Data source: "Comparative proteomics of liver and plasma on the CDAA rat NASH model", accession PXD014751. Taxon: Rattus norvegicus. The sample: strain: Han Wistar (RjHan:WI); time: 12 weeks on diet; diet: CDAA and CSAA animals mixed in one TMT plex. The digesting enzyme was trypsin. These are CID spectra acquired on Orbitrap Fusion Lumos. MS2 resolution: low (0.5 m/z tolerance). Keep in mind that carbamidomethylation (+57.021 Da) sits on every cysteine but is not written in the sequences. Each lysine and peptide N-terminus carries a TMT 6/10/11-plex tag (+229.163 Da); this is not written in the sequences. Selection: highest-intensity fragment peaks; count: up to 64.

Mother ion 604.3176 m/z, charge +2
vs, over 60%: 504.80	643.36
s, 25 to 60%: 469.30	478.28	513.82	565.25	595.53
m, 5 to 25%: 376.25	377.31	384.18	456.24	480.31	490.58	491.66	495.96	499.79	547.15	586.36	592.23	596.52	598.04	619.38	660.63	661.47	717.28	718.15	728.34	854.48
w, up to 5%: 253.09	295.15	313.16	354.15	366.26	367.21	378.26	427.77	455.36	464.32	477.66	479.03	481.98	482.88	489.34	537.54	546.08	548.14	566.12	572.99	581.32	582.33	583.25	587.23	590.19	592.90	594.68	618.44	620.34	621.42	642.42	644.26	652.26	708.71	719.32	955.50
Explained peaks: y2 +AY 253.09; y3 +T 354.15; y5 +PN 565.25; y6 +Y 728.34; b2 +HL 480.31; b3 +Y 643.36; b5 +PN 854.48; b6 +T 955.50; b6(2+) 478.28; b7(2+) +A 513.82; y5-18 547.15; precursor-18(2+) 595.53; y5 13C 566.12; b3 13C 644.26
ID: HLYPNTAY (98%)
Bond coverage: 5 of 7
Cleavage: one end was not made by the enzyme